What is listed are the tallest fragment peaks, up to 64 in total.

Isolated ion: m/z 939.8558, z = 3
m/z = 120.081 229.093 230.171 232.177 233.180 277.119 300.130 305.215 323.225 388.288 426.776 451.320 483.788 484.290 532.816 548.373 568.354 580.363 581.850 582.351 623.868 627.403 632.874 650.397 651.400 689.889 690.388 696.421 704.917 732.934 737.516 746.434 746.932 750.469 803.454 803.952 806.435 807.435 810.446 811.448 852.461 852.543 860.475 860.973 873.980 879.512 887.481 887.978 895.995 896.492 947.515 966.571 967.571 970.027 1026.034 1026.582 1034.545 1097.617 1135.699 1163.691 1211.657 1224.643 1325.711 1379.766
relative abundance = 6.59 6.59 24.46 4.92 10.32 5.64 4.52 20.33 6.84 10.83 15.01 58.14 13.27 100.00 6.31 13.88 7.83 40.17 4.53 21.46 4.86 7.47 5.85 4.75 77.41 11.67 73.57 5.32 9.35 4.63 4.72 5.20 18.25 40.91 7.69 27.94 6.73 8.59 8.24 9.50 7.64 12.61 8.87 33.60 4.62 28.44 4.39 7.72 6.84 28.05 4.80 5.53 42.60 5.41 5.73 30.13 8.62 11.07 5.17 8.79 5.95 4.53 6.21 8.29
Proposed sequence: (tmtpro)-K(tmtpro)DDPVTN(deam)LNNAFEVAEK(tmtpro)
ID confidence: 0.99
Formula: C106[13C]21H204N24[15N]6O40
Monoisotopic mass: 2816.5378 Da
Mass error: +2.8 ppm
From protein: Alpha-actinin-4 (ACTN4, O43707)
Residues: 217-233
Protein's organism: Homo sapiens
Order not shown by the fragments: none
Matched peaks:
484.290	b3^2+
651.400	y3
690.388	b7^2+
451.320	y1
967.571	b3
750.469	y4
580.363	y2
860.973	b10^2+
1026.582	y6
879.512	y5
896.492	b11^2+
803.952	b9^2+
582.351	b5^2+
305.215	cleaved tag
746.932	b8^2+
426.776	b2^2+
852.543	b2
1097.617	y7
1163.691	b5
1034.545	b13^2+
1379.766	b7
887.978	b11-NH3^2+
852.461	b10-NH3^2+
229.093	int(NN)
120.081	imm F
532.816	b4^2+
1325.711	y9
1211.657	y8
632.874	b6^2+
1026.034	b13-NH3^2+
277.119	int(FE)
970.027	b12^2+
1135.699	a5
623.868	b6-H2O^2+
737.516	b1
300.130	int(NNA)
887.481	b11-H2O^2+

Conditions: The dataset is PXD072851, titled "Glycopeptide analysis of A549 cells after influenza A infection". Sample conditions: organism: Homo sapiens; influenza A virus; strain: A549; material: cells; fraction: F13. Digestion of the proteins employed trypsin. Acquired with HCD fragmentation.